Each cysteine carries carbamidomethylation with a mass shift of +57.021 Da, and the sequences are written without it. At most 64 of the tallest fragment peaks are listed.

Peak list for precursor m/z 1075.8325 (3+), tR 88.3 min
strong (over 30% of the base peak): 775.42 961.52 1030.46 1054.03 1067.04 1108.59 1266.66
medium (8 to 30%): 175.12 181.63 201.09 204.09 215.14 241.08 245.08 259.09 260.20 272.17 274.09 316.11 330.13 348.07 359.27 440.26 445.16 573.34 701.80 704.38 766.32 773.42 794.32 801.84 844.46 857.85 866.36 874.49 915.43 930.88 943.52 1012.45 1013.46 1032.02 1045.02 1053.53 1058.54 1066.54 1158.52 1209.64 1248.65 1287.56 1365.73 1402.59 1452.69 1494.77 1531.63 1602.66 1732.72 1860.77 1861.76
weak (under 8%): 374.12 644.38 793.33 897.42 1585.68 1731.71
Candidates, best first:
  ELTDRNWDQEDEAEEVGTFSVASEEVLK, 0.99
Mods: none
Monoisotopic mass: 3224.4633 Da
Matched intensity: 69%
Bonds covered: 18 of 27
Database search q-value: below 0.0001
Protein's organism: Cricetulus griseus
Peak annotations:
mz,ion
260.20,y2 +LK
359.27,y3 +V
704.38,y6 +SEE
775.42,y7 +A
874.49,y8 +V
961.52,y9 +S
1108.59,y10 +F
1209.64,y11 +T
1266.66,y12 +G
1365.73,y13 +V
1494.77,y14 +E
915.43,b7
1030.46,b8 +D
1158.52,b9 +Q
1287.56,b10 +E
1402.59,b11 +D
701.80,b11 2+
1531.63,b12 +E
766.32,b12 2+
1602.66,b13 +A
801.84,b13 2+
1731.71,b14 +E
866.36,b14 2+
1860.77,b15 +E
930.88,b15 2+
1248.65,y12-H2O
897.42,b7-H2O
1012.45,b8-H2O
793.33,b13-NH3 2+
857.85,b14-NH3 2+
215.14,a2
201.09,internal EA
241.08,internal EE-H2O
245.08,internal ED
259.09,internal EE
316.11,internal DEA
330.13,internal EAE
374.12,internal EDE
445.16,internal EDEA
1013.46,b8-H2O isotope
1732.72,b14 isotope
1861.76,b15 isotope

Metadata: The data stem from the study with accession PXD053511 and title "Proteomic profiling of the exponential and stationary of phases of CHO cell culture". The sample under study is from Cricetulus griseus. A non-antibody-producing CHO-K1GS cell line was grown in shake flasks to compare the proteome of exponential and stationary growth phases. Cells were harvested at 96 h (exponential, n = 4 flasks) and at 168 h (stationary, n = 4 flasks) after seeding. The protease used was trypsin. The mass spectrometer used was Orbitrap Eclipse, with HCD as the fragmentation method.